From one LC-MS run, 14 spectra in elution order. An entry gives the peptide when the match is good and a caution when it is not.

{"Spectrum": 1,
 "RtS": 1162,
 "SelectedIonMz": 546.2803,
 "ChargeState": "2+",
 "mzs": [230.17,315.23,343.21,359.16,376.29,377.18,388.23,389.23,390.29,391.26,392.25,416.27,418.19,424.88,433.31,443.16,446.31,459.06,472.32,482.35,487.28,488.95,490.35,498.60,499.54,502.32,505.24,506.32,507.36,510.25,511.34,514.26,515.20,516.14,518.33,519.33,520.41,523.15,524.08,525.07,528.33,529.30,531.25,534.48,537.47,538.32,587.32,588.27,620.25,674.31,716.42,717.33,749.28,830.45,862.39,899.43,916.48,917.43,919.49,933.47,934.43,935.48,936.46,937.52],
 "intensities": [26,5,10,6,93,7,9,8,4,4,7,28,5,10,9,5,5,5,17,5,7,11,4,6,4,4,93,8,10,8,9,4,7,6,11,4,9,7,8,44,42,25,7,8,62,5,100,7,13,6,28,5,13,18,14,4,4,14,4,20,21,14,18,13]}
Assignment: (+229.16)-LEDENSR 0.99
Mods: a TMT 6/10/11-plex tag on the N-terminus
Precursor error: +0.3 ppm
Species: Mus musculus
Assignments:
m/z 376.29: y3
m/z 505.24: y4
m/z 620.25: y5
m/z 749.28: y6
m/z 343.21: b1
m/z 472.32: b2
m/z 587.32: b3
m/z 716.42: b4
m/z 830.45: b5
m/z 917.43: b6
m/z 359.16: y3-17
m/z 487.28: y4-18
m/z 899.43: b6-18
m/z 315.23: a1
m/z 537.47: precursor-18(2+)
m/z 377.18: y3+i
m/z 506.32: y4+i
m/z 588.27: b3+i
m/z 717.33: b4+i

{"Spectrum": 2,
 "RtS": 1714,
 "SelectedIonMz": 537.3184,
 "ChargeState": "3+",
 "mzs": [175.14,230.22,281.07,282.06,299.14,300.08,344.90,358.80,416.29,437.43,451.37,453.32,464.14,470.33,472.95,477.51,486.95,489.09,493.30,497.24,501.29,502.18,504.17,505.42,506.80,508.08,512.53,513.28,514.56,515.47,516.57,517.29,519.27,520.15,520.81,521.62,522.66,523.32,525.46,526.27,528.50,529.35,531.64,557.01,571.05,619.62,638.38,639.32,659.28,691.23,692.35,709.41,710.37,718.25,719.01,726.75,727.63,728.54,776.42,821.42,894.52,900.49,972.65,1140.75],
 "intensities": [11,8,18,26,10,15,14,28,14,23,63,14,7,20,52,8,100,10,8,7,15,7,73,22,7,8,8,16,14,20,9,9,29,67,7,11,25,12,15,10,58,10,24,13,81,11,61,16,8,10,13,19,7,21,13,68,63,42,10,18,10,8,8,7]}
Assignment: (+229.16)-K(+229.16)EGQAPAPPTR 0.99
Mods: a TMT 6/10/11-plex tag on the N-terminus and a TMT 6/10/11-plex tag on K1
Precursor error: -1.2 ppm
Species: Mus musculus
Assignments:
m/z 175.14: y1
m/z 470.33: y4
m/z 638.38: y6
m/z 709.41: y7
m/z 894.52: y9
m/z 512.53: y10(2+)
m/z 358.80: b2(2+)
m/z 451.37: b4(2+)
m/z 972.65: b5
m/z 486.95: b5(2+)
m/z 1140.75: b7
m/z 571.05: b7(2+)
m/z 619.62: b8(2+)
m/z 453.32: y4-17
m/z 531.64: precursor-18(3+)
m/z 639.32: y6+i
m/z 710.37: y7+i

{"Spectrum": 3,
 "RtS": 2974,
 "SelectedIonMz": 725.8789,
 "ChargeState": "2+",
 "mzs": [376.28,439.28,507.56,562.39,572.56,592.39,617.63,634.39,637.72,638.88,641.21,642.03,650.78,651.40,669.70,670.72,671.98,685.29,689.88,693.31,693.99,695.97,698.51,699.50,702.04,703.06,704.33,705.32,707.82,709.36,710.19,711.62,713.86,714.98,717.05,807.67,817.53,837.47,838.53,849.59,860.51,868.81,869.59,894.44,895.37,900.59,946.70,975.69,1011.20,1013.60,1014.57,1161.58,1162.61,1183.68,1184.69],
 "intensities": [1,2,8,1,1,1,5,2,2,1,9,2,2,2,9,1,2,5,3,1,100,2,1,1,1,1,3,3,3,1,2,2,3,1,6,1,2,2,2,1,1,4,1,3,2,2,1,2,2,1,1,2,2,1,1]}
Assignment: (+229.16)-QM(+15.99)ELLNTNSR 0.90
Mods: a TMT 6/10/11-plex tag on the N-terminus and oxidation on M2
Precursor error: -1.1 ppm
Species: Mus musculus
Assignments:
m/z 704.33: y6
m/z 717.05: precursor-18(2+)

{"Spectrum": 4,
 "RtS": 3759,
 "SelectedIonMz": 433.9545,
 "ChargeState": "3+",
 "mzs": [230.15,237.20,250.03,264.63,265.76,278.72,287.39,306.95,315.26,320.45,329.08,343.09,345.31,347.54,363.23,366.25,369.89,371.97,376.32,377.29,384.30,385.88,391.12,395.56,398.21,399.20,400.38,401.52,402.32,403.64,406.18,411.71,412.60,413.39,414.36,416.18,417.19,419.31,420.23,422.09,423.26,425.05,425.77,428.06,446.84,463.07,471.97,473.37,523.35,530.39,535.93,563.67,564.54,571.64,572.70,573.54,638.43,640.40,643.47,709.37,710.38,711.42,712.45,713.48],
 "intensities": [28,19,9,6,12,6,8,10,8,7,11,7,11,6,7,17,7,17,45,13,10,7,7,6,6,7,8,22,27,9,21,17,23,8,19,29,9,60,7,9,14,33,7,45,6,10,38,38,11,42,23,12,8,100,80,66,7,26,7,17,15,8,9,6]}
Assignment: (+229.16)-IRGTIGPK(+229.16) 0.99
Mods: a TMT 6/10/11-plex tag on the N-terminus and a TMT 6/10/11-plex tag on K8
Precursor error: -1.8 ppm
Species: Mus musculus
Assignments:
m/z 376.32: y1
m/z 473.37: y2
m/z 530.39: y3
m/z 643.47: y4
m/z 401.52: y6(2+)
m/z 278.72: b3(2+)
m/z 385.88: b5(2+)
m/z 414.36: b6(2+)
m/z 463.07: b7(2+)
m/z 315.26: a1
m/z 428.06: precursor-18(3+)
m/z 377.29: y1+i

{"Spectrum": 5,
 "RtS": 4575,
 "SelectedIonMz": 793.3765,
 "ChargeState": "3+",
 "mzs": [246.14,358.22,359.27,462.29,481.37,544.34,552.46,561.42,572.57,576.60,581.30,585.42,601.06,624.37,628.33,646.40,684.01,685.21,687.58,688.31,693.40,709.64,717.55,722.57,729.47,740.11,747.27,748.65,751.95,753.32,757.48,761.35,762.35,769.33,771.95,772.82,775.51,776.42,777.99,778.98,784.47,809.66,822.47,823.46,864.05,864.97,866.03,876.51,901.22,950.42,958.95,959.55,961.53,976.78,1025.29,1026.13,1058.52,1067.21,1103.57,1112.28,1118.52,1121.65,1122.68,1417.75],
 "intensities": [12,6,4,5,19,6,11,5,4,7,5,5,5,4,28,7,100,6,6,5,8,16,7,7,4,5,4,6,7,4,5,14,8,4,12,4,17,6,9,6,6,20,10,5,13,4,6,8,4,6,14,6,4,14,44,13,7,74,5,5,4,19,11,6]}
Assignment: (+229.16)-GDRC(+57.02)QDLSVNQDLADTDAR 0.99
Mods: a TMT 6/10/11-plex tag on the N-terminus and carbamidomethylation on C4
Precursor error: -2.3 ppm
Species: Mus musculus
Assignments:
m/z 246.14: y2
m/z 462.29: y4
m/z 761.35: y7
m/z 876.51: y8
m/z 1118.52: y10
m/z 1417.75: y13
m/z 709.64: y13(2+)
m/z 961.53: b6
m/z 481.37: b6(2+)
m/z 581.30: b8(2+)
m/z 751.95: b11(2+)
m/z 809.66: b12(2+)
m/z 866.03: b13(2+)
m/z 958.95: b15(2+)
m/z 1067.21: b17(2+)
m/z 762.35: y7+i

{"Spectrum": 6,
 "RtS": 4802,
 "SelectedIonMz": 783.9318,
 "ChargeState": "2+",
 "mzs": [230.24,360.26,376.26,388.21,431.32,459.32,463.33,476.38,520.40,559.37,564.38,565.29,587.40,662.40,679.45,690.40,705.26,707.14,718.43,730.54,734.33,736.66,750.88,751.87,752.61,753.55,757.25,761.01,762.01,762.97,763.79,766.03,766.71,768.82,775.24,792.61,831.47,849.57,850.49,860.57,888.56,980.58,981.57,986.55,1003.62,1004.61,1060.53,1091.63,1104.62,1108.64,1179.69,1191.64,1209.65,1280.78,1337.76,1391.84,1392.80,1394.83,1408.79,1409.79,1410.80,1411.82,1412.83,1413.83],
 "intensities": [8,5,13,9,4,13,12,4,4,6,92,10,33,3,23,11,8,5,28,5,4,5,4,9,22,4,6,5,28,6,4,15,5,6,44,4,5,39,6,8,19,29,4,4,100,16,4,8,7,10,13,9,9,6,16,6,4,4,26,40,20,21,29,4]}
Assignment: (+229.16)-GTAQMGIDTSK(+229.16) 0.99
Mods: a TMT 6/10/11-plex tag on the N-terminus and a TMT 6/10/11-plex tag on K11
Precursor error: +0.1 ppm
Species: Mus musculus
Assignments:
m/z 376.26: y1
m/z 463.33: y2
m/z 564.38: y3
m/z 679.45: y4
m/z 792.61: y5
m/z 849.57: y6
m/z 980.58: y7
m/z 1108.64: y8
m/z 1179.69: y9
m/z 1280.78: y10
m/z 388.21: b2
m/z 459.32: b3
m/z 587.40: b4
m/z 718.43: b5
m/z 888.56: b7
m/z 1003.62: b8
m/z 1104.62: b9
m/z 1191.64: b10
m/z 662.40: y4-17
m/z 831.47: y6-18
m/z 1091.63: y8-17
m/z 986.55: b8-17
m/z 360.26: a2
m/z 431.32: a3
m/z 559.37: a4
m/z 690.40: a5
m/z 860.57: a7
m/z 775.24: precursor-18(2+)
m/z 565.29: y3+i
m/z 850.49: y6+i
m/z 981.57: y7+i
m/z 1004.61: b8+i

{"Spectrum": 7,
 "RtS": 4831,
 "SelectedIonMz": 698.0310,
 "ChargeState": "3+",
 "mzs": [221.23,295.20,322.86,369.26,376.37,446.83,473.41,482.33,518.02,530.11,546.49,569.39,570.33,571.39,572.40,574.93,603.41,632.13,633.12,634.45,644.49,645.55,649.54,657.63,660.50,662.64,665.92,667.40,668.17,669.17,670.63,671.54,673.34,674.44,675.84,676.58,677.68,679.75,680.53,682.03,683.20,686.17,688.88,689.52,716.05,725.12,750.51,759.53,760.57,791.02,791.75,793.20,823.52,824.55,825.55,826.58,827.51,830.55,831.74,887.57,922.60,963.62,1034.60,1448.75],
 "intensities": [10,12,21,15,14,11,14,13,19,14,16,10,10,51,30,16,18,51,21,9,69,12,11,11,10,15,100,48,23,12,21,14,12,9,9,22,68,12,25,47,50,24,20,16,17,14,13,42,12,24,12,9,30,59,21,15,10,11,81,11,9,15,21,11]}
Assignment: (+229.16)-SYLGGGAGAAGGGGADPGNK(+229.16) 0.90
Mods: a TMT 6/10/11-plex tag on the N-terminus and a TMT 6/10/11-plex tag on K20
Precursor error: -1.9 ppm
Species: Mus musculus
Assignments:
m/z 376.37: y1
m/z 644.49: y4
m/z 322.86: y4(2+)
m/z 759.53: y5
m/z 830.55: y6
m/z 887.57: y7
m/z 530.11: y10(2+)
m/z 750.51: y17(2+)
m/z 963.62: b9
m/z 1034.60: b10
m/z 518.02: b10(2+)
m/z 546.49: b11(2+)
m/z 574.93: b12(2+)
m/z 603.41: b13(2+)
m/z 632.13: b14(2+)
m/z 667.40: b15(2+)
m/z 1448.75: b16
m/z 725.12: b16(2+)
m/z 689.52: b5-18
m/z 716.05: b16-18(2+)
m/z 793.20: b18-18(2+)
m/z 645.55: y4+i
m/z 760.57: y5+i

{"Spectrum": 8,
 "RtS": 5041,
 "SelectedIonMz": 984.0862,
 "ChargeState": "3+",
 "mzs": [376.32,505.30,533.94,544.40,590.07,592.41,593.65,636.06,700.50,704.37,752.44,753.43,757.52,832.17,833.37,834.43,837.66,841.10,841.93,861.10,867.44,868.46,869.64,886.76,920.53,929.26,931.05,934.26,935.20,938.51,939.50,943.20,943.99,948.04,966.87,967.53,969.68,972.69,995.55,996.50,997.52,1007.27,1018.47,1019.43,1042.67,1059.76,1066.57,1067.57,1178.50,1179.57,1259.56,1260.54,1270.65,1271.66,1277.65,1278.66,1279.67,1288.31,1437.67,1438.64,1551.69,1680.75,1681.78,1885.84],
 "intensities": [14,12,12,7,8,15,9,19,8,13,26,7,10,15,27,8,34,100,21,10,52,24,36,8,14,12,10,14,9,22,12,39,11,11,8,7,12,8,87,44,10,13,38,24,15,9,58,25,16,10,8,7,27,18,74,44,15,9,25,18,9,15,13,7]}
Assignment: (+229.16)-GQC(+57.02)EEGQC(+57.02)VC(+57.02)NEGFAGADC(+57.02)SEK(+229.16) 0.99
Mods: a TMT 6/10/11-plex tag on the N-terminus, carbamidomethylation on C3, carbamidomethylation on C8, carbamidomethylation on C10, carbamidomethylation on C19 and a TMT 6/10/11-plex tag on K22
Precursor error: -1.2 ppm
Species: Mus musculus
Assignments:
m/z 376.32: y1
m/z 505.30: y2
m/z 592.41: y3
m/z 752.44: y4
m/z 867.44: y5
m/z 938.51: y6
m/z 995.55: y7
m/z 1066.57: y8
m/z 533.94: y8(2+)
m/z 1270.65: y10
m/z 636.06: y10(2+)
m/z 700.50: y11(2+)
m/z 757.52: y12(2+)
m/z 837.66: y13(2+)
m/z 886.76: y14(2+)
m/z 966.87: y15(2+)
m/z 1059.76: y17(2+)
m/z 704.37: b4
m/z 833.37: b5
m/z 1018.47: b7
m/z 1178.50: b8
m/z 1277.65: b9
m/z 1437.67: b10
m/z 1551.69: b11
m/z 1680.75: b12
m/z 841.10: b12(2+)
m/z 869.64: b13(2+)
m/z 943.20: b14(2+)
m/z 1007.27: b16(2+)
m/z 1042.67: b17(2+)
m/z 1288.31: b21(2+)
m/z 920.53: y6-18
m/z 832.17: b12-18(2+)
m/z 969.68: b15-18(2+)
m/z 1259.56: b9-18 or y20-18(2+)
m/z 753.43: y4+i
m/z 834.43: b5+i
m/z 868.46: y5+i
m/z 939.50: y6+i
m/z 996.50: y7+i
m/z 1019.43: b7+i
m/z 1067.57: y8+i
m/z 1179.57: b8+i
m/z 1271.66: y10+i
m/z 1278.66: b9+i
m/z 1438.64: b10+i
m/z 1681.78: b12+i

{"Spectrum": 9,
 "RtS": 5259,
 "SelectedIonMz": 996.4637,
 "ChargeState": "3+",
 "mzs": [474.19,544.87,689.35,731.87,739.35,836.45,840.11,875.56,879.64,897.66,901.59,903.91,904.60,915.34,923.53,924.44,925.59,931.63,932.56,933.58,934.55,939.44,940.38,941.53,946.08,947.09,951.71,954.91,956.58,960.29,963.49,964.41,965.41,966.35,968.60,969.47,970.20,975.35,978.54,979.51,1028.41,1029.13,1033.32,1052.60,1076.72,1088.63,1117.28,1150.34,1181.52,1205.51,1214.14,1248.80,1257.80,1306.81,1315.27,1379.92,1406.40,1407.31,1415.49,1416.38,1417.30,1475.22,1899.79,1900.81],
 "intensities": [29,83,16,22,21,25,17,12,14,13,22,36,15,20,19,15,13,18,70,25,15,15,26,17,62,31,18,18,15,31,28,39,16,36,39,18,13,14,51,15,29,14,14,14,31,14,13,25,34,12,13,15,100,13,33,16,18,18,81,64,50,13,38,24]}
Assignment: (+229.16)-EDSQFSEEGASEC(+57.02)VDRPPC(+57.02)TTK(+229.16) 0.99
Mods: a TMT 6/10/11-plex tag on the N-terminus, carbamidomethylation on C13, carbamidomethylation on C19 and a TMT 6/10/11-plex tag on K22
Precursor error: +0.1 ppm
Species: Mus musculus
Assignments:
m/z 932.56: y6
m/z 1088.63: y7
m/z 544.87: y7(2+)
m/z 731.87: y10(2+)
m/z 840.11: y12(2+)
m/z 875.56: y13(2+)
m/z 903.91: y14(2+)
m/z 968.60: y15(2+)
m/z 1033.32: y16(2+)
m/z 1076.72: y17(2+)
m/z 1150.34: y18(2+)
m/z 1214.14: y19(2+)
m/z 1257.80: y20(2+)
m/z 1315.27: y21(2+)
m/z 474.19: b2
m/z 689.35: b4
m/z 836.45: b5
m/z 923.53: b6
m/z 1052.60: b7
m/z 1181.52: b8
m/z 1899.79: b15
m/z 1028.41: b16(2+)
m/z 1205.51: b19(2+)
m/z 1306.81: b21(2+)
m/z 1248.80: y20-18(2+)
m/z 933.58: y6+i
m/z 1900.81: b15+i

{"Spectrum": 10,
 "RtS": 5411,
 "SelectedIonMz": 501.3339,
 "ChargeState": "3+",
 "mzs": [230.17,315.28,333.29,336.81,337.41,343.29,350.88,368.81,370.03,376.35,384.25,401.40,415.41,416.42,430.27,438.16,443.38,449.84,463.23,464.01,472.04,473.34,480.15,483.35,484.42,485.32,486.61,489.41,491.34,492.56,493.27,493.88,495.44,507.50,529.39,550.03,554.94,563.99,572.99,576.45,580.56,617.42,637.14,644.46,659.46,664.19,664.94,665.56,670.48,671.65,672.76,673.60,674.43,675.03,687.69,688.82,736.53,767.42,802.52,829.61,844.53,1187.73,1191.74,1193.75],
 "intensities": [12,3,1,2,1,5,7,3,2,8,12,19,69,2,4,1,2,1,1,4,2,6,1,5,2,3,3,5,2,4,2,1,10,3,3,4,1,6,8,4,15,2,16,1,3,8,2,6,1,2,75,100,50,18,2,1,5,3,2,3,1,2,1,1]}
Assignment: (+229.16)-LK(+229.16)EPSIK(+229.16) 0.60; or (+229.16)-LK(+229.16)EPSLK(+229.16) 0.40
These differ only by I and L, which have the same mass.
Assignments, taking the likeliest candidate:
m/z 376.35: y1
m/z 489.41: y2
m/z 576.45: y3
m/z 673.60: y4
m/z 580.56: y6(2+)
m/z 343.29: b1
m/z 350.88: b2(2+)
m/z 829.61: b3
m/z 415.41: b3(2+)
m/z 464.01: b4(2+)
m/z 507.50: b5(2+)
m/z 563.99: b6(2+)
m/z 315.28: a1
m/z 672.76: a2
m/z 495.44: precursor-18(3+)
m/z 674.43: y4+i

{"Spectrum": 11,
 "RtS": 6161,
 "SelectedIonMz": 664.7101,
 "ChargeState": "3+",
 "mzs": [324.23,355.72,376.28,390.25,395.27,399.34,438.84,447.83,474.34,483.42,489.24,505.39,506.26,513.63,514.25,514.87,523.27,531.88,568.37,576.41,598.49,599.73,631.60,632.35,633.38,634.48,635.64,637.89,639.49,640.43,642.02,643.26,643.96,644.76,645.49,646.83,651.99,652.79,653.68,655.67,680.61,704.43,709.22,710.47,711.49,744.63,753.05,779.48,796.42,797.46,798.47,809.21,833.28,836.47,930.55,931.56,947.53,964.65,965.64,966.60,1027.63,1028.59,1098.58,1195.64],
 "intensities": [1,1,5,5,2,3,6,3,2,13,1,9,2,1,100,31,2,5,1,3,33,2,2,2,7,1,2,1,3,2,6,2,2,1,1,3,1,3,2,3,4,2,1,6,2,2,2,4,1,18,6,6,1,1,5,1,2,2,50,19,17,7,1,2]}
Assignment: (+229.16)-PGLAAASPAPPEAQEK(+229.16) 0.99
Mods: a TMT 6/10/11-plex tag on the N-terminus and a TMT 6/10/11-plex tag on K16
Precursor error: -0.4 ppm
Species: Mus musculus
Assignments:
m/z 376.28: y1
m/z 505.39: y2
m/z 633.38: y3
m/z 704.43: y4
m/z 930.55: y6
m/z 1027.63: y7
m/z 514.25: y7(2+)
m/z 1195.64: y9
m/z 598.49: y9(2+)
m/z 642.02: y10(2+)
m/z 639.49: b5
m/z 710.47: b6
m/z 797.46: b7
m/z 447.83: b8(2+)
m/z 965.64: b9
m/z 483.42: b9(2+)
m/z 531.88: b10(2+)
m/z 680.61: b13(2+)
m/z 744.63: b14(2+)
m/z 809.21: b15(2+)
m/z 779.48: b7-18
m/z 438.84: b8-18(2+)
m/z 474.34: b9-18(2+)
m/z 506.26: y2+i
m/z 634.48: y3+i
m/z 711.49: b6+i
m/z 798.47: b7+i
m/z 931.56: y6+i
m/z 966.60: b9+i
m/z 1028.59: y7+i

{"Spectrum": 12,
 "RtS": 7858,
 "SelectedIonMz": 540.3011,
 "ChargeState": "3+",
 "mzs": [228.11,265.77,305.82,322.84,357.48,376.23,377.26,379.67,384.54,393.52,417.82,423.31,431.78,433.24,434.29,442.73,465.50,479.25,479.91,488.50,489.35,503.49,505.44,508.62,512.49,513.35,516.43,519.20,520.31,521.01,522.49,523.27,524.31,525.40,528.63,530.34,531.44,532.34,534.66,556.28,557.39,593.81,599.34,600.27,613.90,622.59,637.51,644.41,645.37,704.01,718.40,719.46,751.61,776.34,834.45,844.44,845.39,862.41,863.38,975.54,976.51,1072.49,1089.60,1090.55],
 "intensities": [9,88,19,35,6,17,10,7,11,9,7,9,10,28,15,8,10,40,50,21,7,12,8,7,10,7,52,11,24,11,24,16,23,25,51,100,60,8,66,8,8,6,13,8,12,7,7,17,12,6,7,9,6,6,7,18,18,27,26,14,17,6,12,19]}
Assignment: (+229.16)-EIDMGSLNPGK(+229.16) 0.99
Mods: a TMT 6/10/11-plex tag on the N-terminus and a TMT 6/10/11-plex tag on K11
Precursor error: +0.8 ppm
Species: Mus musculus
Assignments:
m/z 376.23: y1
m/z 433.24: y2
m/z 530.34: y3
m/z 265.77: y3(2+)
m/z 644.41: y4
m/z 322.84: y4(2+)
m/z 844.44: y6
m/z 516.43: y8(2+)
m/z 718.40: b4
m/z 862.41: b6
m/z 431.78: b6(2+)
m/z 975.54: b7
m/z 488.50: b7(2+)
m/z 1089.60: b8
m/z 593.81: b9(2+)
m/z 479.25: b7-18(2+)
m/z 1072.49: b8-17
m/z 534.66: precursor-18(3+)

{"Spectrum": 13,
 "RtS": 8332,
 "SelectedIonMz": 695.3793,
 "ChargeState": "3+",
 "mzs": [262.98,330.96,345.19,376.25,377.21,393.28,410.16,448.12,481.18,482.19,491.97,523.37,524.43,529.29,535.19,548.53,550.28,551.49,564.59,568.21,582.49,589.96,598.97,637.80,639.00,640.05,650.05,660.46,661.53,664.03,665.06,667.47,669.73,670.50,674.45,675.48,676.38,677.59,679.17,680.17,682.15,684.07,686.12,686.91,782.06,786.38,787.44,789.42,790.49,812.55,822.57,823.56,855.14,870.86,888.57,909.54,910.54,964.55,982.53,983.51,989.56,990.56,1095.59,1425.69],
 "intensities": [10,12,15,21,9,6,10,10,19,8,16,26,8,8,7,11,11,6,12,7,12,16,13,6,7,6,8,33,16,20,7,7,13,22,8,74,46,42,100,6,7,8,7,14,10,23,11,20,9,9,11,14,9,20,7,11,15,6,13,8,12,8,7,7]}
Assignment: (+229.16)-DPSPC(+57.02)PVITVEHFK(+229.16) 0.99
Mods: a TMT 6/10/11-plex tag on the N-terminus, carbamidomethylation on C5 and a TMT 6/10/11-plex tag on K14
Precursor error: -0.8 ppm
Species: Mus musculus
Assignments:
m/z 376.25: y1
m/z 523.37: y2
m/z 660.46: y3
m/z 330.96: y3(2+)
m/z 789.42: y4
m/z 888.57: y5
m/z 989.56: y6
m/z 650.05: y9(2+)
m/z 870.86: y13(2+)
m/z 345.19: b1
m/z 529.29: b3
m/z 786.38: b5
m/z 982.53: b7
m/z 491.97: b7(2+)
m/z 1095.59: b8
m/z 598.97: b9(2+)
m/z 855.14: b13(2+)
m/z 964.55: b7-18
m/z 589.96: b9-18(2+)
m/z 548.53: b8(2+) or y12(3+)
m/z 524.43: y2+i
m/z 661.53: y3+i
m/z 787.44: b5+i
m/z 790.49: y4+i
m/z 983.51: b7+i
m/z 990.56: y6+i

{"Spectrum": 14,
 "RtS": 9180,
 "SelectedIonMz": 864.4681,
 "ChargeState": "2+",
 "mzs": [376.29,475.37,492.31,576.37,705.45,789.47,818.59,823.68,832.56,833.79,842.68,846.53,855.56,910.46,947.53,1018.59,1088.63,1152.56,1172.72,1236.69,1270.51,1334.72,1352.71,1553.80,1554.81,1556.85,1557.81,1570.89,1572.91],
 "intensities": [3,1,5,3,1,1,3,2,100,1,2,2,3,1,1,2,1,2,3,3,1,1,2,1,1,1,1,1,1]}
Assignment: (+229.16)-FDAM(+15.99)AELETVK(+229.16) 0.90
Mods: a TMT 6/10/11-plex tag on the N-terminus, oxidation on M4 and a TMT 6/10/11-plex tag on K11
Precursor error: -0.0 ppm
Species: Mus musculus
Assignments:
m/z 376.29: y1
m/z 475.37: y2
m/z 576.37: y3
m/z 705.45: y4
m/z 818.59: y5
m/z 1236.69: y9
m/z 492.31: b2
m/z 910.46: b6
m/z 1152.56: b8
m/z 1352.71: b10
m/z 855.56: precursor-18(2+)

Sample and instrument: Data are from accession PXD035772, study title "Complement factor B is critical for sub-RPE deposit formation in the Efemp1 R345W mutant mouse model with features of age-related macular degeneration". The sample originates from Mus musculus. The sample was digested using trypsin. Acquisition details: instrument Orbitrap Fusion Lumos, fragmentation CID. Fragment masses are of low resolution, good to about 0.5 m/z.